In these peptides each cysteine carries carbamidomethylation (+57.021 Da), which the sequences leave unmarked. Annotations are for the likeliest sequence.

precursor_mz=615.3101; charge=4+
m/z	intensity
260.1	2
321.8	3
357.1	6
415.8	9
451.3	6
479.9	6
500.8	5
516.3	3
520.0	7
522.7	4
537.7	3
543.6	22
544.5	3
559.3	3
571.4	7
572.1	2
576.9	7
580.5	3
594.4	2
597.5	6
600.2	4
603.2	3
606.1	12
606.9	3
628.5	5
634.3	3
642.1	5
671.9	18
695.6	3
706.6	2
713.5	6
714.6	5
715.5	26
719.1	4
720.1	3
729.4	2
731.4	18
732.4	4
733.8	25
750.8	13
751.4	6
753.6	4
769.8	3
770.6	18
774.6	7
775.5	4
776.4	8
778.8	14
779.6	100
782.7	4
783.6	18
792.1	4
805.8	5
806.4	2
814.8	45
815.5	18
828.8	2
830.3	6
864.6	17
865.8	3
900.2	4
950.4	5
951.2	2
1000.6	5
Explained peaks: y12++ 715.5, y13++ 750.8, y14++ 779.6, y15++ 814.8, y15+++ 543.6, y16++ 864.6, y17++ 900.2, y21+++ 733.8, b2 260.1, b5 559.3, b7 731.4, b8 830.3, b8++ 415.8, y11++ or y19+++ 671.9, y14-H2O++ or y22-H2O+++ 770.6, b7 13C 732.4
Best match: MQDAITAVAGASSNTNHPMLR(+10.01)PR(+10.01) [firm, 99%]
PTMs: a heavy SILAC label on R21 and a heavy SILAC label on R23
Formula: C88[13C]12H168N26[15N]8O33S2
Precursor mass error: -0.3 ppm
Explained intensity: 57%
Bond coverage: 8 of 22
Source protein: ATP synthase gamma chain (atpG, A6QIU8)
Position in protein: 49-71

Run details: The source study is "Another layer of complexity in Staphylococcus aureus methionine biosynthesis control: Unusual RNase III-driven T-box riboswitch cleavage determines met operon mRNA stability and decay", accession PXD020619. The sample analysed here came from Staphylococcus aureus subsp. aureus str. Newman. Cleavage enzyme: trypsin. For these spectra the fragmentation method was CID. Expect fragment mass errors of up to 0.5 m/z.